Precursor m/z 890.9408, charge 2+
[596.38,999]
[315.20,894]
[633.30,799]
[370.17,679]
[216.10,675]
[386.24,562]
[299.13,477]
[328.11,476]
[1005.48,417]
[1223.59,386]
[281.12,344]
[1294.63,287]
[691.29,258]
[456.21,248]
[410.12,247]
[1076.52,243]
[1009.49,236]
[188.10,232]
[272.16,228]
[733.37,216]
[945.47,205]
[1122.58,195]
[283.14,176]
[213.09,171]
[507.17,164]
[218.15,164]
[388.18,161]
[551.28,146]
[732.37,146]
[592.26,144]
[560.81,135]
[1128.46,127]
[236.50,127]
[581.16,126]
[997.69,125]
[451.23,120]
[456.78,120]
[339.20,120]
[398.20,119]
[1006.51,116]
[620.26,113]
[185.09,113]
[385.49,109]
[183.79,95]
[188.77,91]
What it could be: no reliable match

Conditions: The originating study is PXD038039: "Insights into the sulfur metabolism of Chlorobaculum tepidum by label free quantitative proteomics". The sample was sourced from Chlorobaculum tepidum TLS. Sample conditions: material: extracellular sulfur globules; time: 40 hours post incubation. For digestion, trypsin was used. Fragmentation type: HCD.